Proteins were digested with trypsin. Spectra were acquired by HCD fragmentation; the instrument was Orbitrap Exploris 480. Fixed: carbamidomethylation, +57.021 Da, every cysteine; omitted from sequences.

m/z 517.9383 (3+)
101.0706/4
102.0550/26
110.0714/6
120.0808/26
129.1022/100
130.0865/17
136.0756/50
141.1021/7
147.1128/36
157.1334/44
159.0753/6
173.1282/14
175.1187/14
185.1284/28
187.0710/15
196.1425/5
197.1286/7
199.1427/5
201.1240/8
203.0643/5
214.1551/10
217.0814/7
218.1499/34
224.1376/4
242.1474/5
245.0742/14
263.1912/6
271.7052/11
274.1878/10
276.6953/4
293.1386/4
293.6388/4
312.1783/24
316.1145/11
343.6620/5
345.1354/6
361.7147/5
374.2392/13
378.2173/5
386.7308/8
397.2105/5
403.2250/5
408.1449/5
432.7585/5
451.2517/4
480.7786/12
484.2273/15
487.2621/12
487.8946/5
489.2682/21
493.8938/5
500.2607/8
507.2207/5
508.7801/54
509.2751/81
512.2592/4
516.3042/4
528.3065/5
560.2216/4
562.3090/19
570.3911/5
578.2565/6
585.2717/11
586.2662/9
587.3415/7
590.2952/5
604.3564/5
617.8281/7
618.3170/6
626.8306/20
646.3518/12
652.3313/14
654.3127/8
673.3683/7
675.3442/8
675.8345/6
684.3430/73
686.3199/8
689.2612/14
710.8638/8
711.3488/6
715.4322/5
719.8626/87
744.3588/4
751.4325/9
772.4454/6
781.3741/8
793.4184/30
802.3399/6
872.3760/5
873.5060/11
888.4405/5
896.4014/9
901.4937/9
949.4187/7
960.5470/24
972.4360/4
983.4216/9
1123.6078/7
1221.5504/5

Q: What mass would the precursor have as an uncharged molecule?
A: The calculation (m/z − 1.00728) × 3 returns 1550.793 Da.

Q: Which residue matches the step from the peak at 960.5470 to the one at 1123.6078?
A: That is a gap of 163.0608, so it matches tyrosine (Y) (residue mass 163.0633).

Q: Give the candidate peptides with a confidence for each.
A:
- IADEYSGTKAANLAK (99%)

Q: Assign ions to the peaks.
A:
| m/z | ion |
|---|---|
| 102.0550 | imm. E |
| 129.1022 | y1-H2O |
| 130.0865 | y1-NH3 |
| 136.0756 | imm. Y |
| 147.1128 | y1 |
| 157.1334 | a2 |
| 185.1284 | b2 |
| 201.1240 | y2-NH3 |
| 218.1499 | y2 |
| 316.1145 | ADE internal |
| 480.7786 | y10²⁺ |
| 512.2592 | prec-NH3³⁺ |
| 562.3090 | y11²⁺ |
| 617.8281 | y12-H2O²⁺ |
| 618.3170 | y12-NH3²⁺ |
| 626.8306 | y12²⁺ |
| 675.3442 | y13-H2O²⁺ |
| 675.8345 | y13-NH3²⁺ |
| 684.3430 | y13²⁺ |
| 710.8638 | y14-H2O²⁺ |
| 711.3488 | y14-NH3²⁺ |
| 719.8626 | y14²⁺ |
| 960.5470 | y10 |
| 1123.6078 | y11 |

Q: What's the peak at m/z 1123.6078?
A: It is y11 at m/z 1123.6078: the last 11 residues (YSGTKAANLAK), charge 1+.